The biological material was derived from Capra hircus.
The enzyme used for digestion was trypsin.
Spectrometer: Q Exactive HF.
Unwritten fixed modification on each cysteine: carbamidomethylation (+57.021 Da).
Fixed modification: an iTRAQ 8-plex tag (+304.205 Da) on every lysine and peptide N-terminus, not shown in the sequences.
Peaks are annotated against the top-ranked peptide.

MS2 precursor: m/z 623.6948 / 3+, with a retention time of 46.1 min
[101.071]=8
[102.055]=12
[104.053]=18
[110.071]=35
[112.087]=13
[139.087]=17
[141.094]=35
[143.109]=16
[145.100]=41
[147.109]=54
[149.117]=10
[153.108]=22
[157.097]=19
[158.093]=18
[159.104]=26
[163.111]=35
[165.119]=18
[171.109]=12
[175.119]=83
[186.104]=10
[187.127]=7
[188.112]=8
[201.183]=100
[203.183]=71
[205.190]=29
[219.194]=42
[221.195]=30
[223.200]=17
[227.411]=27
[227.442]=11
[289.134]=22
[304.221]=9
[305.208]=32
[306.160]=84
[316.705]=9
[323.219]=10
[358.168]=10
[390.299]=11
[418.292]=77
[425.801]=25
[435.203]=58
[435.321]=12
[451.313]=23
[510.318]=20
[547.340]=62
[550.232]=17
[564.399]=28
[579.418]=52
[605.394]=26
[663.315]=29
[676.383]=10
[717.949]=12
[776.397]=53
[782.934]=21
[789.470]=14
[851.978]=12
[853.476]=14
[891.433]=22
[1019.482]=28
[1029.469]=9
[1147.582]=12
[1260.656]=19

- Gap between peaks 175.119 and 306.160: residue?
  The difference is 131.041, which corresponds to methionine (M), residue mass 131.040.

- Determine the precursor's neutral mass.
  Take the m/z, subtract 1.00728, multiply what remains by 3, and you get 1868.063 Da.

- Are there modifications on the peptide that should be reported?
  None.

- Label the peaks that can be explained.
  - y1+ +R, 175.12
- y2+ +M, 306.16
- y3+ +E, 435.20
- y4+ +D, 550.23
- y5+ +L, 663.32
- y6+ +I, 776.40
- y7+ +D, 891.43
- y8+ +Q, 1019.48
- b1+ +L, 418.29
- b2++ +K, 425.80
- b4++ +QD, 547.34
- b7++ +ILD, 717.95
- y1-NH3+, 158.09
- y2-NH3+, 289.13
- a1+, 390.30
- imm(Q), 101.07
- imm(E), 102.06
- imm(M), 104.05
- imm(R-NH3), 112.09

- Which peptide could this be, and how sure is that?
  LKQDILDEMR (99%)

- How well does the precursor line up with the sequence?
  Error -1.3 ppm vs. calculated m/z 623.6956.

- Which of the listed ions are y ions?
  y1, y2, y3, y4, y5, y6, y7 and y8.

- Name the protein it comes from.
  Protein enabled homolog (ENAH, A0A452FND5), residues 767 to 776.

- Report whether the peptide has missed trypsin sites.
  The sequence shows 1: after K2.